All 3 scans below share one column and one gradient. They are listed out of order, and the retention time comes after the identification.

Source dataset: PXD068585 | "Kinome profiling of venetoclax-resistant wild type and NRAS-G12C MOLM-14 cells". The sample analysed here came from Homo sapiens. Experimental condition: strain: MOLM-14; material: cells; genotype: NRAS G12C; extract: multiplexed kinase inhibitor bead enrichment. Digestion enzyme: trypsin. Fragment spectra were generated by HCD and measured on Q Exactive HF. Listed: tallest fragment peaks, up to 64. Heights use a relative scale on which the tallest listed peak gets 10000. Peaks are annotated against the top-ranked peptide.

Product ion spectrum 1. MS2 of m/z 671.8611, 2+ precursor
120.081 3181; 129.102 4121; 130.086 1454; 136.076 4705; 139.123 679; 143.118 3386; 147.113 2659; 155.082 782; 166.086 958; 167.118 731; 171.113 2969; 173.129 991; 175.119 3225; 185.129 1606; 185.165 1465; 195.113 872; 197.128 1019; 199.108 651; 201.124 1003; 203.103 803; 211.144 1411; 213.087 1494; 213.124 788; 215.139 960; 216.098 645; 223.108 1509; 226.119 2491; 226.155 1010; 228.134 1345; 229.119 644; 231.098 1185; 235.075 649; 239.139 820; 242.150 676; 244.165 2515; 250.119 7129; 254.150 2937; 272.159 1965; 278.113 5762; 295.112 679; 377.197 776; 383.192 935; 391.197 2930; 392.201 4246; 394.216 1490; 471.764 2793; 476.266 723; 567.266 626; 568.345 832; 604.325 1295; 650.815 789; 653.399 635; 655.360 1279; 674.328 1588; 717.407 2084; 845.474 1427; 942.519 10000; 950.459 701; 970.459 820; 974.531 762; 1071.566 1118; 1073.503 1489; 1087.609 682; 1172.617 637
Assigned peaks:
- 175.119: y1
- 377.197: y3
- 476.266: y4
- 604.325: y5
- 717.407: y6
- 845.474: y7
- 942.519: y8
- 471.764: y8++
- 1071.566: y9
- 1172.617: y10
- 171.113: b2
- 272.159: b3
- 254.150: b3-H2O
- 383.192: b4-H2O
- 143.118: a2
- 244.165: a3
Best hit: GLTEPQIQVVCR (secure, 99%)
Retention time: 94.4 min

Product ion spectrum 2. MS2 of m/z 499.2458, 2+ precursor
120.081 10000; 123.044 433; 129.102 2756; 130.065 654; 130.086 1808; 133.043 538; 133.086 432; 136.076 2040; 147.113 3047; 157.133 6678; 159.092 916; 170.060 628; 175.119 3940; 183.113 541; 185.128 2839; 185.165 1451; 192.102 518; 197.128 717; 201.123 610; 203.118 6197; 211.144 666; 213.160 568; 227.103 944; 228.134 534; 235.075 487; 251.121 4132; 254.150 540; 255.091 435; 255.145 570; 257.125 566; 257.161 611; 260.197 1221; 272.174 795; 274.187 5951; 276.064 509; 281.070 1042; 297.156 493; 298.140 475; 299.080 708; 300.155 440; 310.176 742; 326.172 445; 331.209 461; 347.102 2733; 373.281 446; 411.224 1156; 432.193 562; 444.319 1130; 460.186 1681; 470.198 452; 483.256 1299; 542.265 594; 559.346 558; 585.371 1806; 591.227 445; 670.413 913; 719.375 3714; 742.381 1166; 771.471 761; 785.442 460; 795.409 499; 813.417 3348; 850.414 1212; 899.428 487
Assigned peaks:
- 147.113: y1
- 260.197: y2
- 373.281: y3
- 444.319: y4
- 559.346: y5
- 719.375: y6
- 850.414: y7
- 129.102: y1-H2O
- 130.086: y1-NH3
- 251.121: a2
- 300.155: internal-DAL
- 347.102: internal-C(cam)DA
- 460.186: internal-C(cam)DAL
- 120.081: Imm-F
- 133.043: Imm-C(cam)
Best hit: FMC(cam)DALIK (secure, 99%)
Retention time: 79.3 min

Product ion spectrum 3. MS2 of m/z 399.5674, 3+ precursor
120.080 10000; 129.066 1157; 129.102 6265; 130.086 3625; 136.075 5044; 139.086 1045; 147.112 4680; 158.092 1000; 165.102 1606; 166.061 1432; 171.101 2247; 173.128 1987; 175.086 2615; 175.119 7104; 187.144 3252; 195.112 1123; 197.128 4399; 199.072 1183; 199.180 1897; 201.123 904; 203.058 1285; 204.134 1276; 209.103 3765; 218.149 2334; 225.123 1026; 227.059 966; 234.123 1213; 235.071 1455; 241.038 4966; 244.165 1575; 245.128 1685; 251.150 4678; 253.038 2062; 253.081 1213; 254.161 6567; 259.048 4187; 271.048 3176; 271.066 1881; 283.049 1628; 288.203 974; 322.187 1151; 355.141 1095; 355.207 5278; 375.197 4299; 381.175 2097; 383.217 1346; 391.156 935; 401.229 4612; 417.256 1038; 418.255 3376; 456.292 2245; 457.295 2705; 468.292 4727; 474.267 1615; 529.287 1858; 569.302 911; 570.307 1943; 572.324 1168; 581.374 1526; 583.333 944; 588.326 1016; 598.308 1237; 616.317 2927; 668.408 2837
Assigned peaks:
- 147.112: y1
- 218.149: y2
- 355.207: y3
- 468.292: y4
- 581.374: y5
- 668.408: y6
- 254.161: b2
- 401.229: b3
- 529.287: b4
- 616.317: b5
- 129.102: y1-H2O
- 130.086: y1-NH3
- 201.123: y2-NH3
- 383.217: b3-H2O
- 598.308: b5-H2O
- 588.326: a5
- 322.187: internal-IHA
- 120.080: Imm-F
Best hit: RPFQSIIHAK (secure, 99%)
Retention time: 43.0 min